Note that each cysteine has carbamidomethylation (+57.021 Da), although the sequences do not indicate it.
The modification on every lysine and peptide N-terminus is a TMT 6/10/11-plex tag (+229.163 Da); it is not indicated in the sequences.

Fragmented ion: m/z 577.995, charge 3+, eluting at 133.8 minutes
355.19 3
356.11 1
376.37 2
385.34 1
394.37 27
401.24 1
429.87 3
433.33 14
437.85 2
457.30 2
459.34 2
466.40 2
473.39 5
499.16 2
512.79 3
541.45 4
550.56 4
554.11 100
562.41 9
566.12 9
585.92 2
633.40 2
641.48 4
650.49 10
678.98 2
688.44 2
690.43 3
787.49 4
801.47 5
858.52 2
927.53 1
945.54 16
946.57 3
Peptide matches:
#1 VPDFLGSPGAEGK (high)
Mods: only the fixed ones | Chemical formula: C73[13C]8H128N16[15N]2O23 | Bond coverage: 9 of 12 | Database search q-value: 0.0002 | Protein match: Intraflagellar transport protein 140 homolog (IFT140, Q96RY7) | Position in protein: 354-366 | Neutral mass: 1730.963 Da | Order taken from the database: V1-F4
Peaks accounted for: y1 at 376.37, y6 2+ at 394.37, b6 2+ at 429.87, y2 at 433.33, y7 2+ at 437.85, b7 2+ at 473.39, b8-H2O 2+ at 512.79, b9 2+ at 550.56, y3 at 562.41, y4 at 633.40, b11-H2O 2+ at 641.48, b11 2+ at 650.49, b4 at 688.44, y5 at 690.43, y6 at 787.49, b5 at 801.47, b6 at 858.52, b7 at 945.54, b7 isotope at 946.57

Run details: Species of origin: Homo sapiens. Conditions of this sample: run type: fraction series; strain: Jurkat; material: cells; health: T-cell acute lymphoblastic leukemia cell line; time: 4 hours; tmt channels: vehicle (DMSO) x3, ALV1 1 µM, ALV2 1 µM; fraction: 7. Digestion of the proteins employed trypsin. The instrument was Orbitrap Fusion Lumos, and the fragmentation method was CID. Expect fragment mass errors of up to 0.5 m/z.